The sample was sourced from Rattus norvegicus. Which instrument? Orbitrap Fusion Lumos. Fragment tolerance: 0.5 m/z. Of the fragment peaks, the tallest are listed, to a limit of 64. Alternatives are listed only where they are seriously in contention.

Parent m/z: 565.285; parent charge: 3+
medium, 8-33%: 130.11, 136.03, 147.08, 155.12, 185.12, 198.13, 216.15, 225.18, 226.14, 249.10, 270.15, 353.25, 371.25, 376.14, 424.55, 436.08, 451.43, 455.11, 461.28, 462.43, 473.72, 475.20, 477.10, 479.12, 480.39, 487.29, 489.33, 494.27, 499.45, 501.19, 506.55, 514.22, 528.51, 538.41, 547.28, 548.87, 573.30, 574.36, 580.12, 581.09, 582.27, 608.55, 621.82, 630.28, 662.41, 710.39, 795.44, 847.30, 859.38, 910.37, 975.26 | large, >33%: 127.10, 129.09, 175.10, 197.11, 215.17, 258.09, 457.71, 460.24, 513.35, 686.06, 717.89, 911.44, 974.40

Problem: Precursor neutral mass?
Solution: 1692.833 Da [(m/z − 1.00728) × 3].

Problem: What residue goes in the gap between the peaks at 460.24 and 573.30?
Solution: Observed difference: 113.06. Matching residue: leucine or isoleucine (L/I). Residue mass: 113.08.

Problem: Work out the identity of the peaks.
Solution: y1 = 147.08; y4 = 460.24; y5 = 573.30; y6 = 710.39; y9++ = 538.41; y11++ = 662.41; b3 = 371.25; y1-H2O = 129.09; b2-H2O = 225.18; b4-NH3 = 455.11; a2 = 215.17; y7++ or b7++ = 424.55; b7 or y7 = 847.30

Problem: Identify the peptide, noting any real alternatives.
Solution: ELQTM(ox)VEHHLGQQK - 99%

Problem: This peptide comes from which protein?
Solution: Protein phosphatase 1 regulatory subunit 1A (Ppp1r1a, P19103), residues 83 to 96.

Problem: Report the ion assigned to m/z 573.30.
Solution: The peak at m/z 573.30 is assigned to y5, which represents the last 5 residues (LGQQK), charge 1+.